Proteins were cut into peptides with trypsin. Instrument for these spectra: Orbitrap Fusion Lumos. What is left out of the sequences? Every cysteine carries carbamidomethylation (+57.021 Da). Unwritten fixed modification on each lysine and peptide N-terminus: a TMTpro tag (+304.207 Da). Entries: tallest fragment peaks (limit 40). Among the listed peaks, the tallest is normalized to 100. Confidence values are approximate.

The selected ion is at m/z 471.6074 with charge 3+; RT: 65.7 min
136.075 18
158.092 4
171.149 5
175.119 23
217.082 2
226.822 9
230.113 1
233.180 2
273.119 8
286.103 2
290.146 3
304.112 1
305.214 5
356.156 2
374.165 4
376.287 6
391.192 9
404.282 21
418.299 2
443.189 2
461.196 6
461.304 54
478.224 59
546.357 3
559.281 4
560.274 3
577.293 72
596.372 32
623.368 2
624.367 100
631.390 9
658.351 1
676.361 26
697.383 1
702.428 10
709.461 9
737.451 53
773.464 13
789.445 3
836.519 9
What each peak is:
175.119 y1 +R
290.146 y2 +D
391.192 y3 +T
478.224 y4 +S
577.293 y5 +V
676.361 y6 +V
789.445 y7 +L
404.282 b1 +V
461.304 b2 +G
624.367 b3 +Y
737.451 b4 +L
836.519 b5 +V
158.092 y1-17
273.119 y2-17
374.165 y3-17
461.196 y4-17
559.281 y5-18
658.351 y6-18
376.287 a1
596.372 a3
217.082 int. TD
286.103 int. STD-18
304.112 int. STD
136.075 Imm-Y
305.214 whole tag
Assignment: VGYLVVSTDR, probability 99%
Modified residues: only the fixed ones | Calculated mass: 1411.7996 Da | Precursor mass error: +0.6 ppm | Bond coverage: 9 of 9 | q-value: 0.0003 | Observed mass: 1411.800 Da | Order taken from the database: none